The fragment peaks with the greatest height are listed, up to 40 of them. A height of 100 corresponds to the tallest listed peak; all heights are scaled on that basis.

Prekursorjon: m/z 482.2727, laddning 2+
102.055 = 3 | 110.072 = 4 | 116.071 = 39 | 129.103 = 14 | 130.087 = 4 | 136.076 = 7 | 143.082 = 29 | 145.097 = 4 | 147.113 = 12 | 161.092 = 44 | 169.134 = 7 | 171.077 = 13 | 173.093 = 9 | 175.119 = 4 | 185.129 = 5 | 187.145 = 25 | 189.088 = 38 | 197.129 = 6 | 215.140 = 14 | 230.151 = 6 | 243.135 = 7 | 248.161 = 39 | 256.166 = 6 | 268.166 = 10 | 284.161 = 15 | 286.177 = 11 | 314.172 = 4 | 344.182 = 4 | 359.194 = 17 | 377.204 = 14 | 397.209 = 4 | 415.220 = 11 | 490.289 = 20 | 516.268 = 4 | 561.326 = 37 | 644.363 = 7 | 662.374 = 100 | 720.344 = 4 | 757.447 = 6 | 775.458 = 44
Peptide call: STITALETK [99%]
PTMs: none | Theoretical neutral mass: 962.5284 Da | Precursor error: +2.5 ppm | Intensity explained: 83% | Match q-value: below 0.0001 | Protein match: Myosin-9a isoform X1 (myh9a, A0A8M2BD16) | Residues: 1811-1819 | Organism: Danio rerio | Order not fixed by the main ion series: S1-T2
Interpreted peaks: 147.113 is y1 | 248.161 is y2 | 377.204 is y3 | 490.289 is y4 | 561.326 is y5 | 662.374 is y6 | 775.458 is y7 | 189.088 is b2 | 129.103 is y1-H2O | 130.087 is y1-NH3 | 230.151 is y2-H2O | 359.194 is y3-H2O | 644.363 is y6-H2O | 757.447 is y7-H2O | 171.077 is b2-H2O | 284.161 is b3-H2O | 161.092 is a2 | 145.097 is TA-CO internal | 173.093 is TA internal | 185.129 is AL internal | 187.145 is TI-CO internal | 197.129 is TI-H2O internal | 215.140 is TI internal | 243.135 is LE internal | 268.166 is ITA-H2O internal | 286.177 is ITA internal | 314.172 is ALE internal | 344.182 is LET internal | 415.220 is TALE internal | 102.055 is Imm-E

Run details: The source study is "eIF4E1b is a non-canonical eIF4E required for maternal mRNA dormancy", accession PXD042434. Sample source (organism): Danio rerio. Proteolysis: trypsin. The method of fragmentation was HCD.